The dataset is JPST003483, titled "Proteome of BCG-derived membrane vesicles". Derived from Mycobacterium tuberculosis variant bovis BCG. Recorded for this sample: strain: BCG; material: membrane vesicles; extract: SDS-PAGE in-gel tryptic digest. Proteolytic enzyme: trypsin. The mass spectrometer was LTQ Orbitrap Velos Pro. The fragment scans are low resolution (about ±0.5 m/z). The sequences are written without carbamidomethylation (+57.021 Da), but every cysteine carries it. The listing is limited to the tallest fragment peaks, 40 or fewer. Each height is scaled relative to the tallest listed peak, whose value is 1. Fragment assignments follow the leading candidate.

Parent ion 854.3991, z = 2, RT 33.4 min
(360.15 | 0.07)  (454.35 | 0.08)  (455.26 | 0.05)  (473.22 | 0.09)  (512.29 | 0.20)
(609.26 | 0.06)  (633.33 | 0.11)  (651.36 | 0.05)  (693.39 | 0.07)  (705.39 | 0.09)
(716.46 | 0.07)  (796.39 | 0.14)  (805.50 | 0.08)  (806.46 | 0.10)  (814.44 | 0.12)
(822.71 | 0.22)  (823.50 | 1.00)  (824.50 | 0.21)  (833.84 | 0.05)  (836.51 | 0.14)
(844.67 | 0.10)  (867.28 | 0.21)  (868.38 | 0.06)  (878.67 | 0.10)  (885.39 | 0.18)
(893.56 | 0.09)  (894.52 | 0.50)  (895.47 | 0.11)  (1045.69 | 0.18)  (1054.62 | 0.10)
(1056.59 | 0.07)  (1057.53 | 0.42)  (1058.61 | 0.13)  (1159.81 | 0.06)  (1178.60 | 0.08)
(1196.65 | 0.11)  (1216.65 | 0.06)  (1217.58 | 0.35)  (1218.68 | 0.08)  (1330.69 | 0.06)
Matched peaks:
512.29 y4
823.50 y7 +PTI
894.52 y8 +A
1057.53 y9 +Y
1217.58 y10 +C
609.26 y10++
1330.69 y11 +L
716.46 y12++ +T
651.36 b5
814.44 b6 +Y
885.39 b7 +A
1196.65 b10 +PTI
805.50 y7-H2O
806.46 y7-NH3
360.15 b3-H2O
473.22 b4-H2O
633.33 b5-H2O
796.39 b6-H2O
1178.60 b10-H2O
824.50 y7 isotope
895.47 y8 isotope
1058.61 y9 isotope
1218.68 y10 isotope
Match: EFTLCYAPTIN(deam)SYK [probable]
Modified residues: deamidation on N11
Theoretical neutral mass: 1706.7862 Da
Precursor error: -1.5 ppm
Intensity explained: 71%
Backbone bonds with an ion: 7 of 13
Protein: Glutamine synthetase (glnA4, A0A045IFV7)
Residues: 305-318
Order not fixed by the main ion series: E1-F2, P8-I10, N11-K14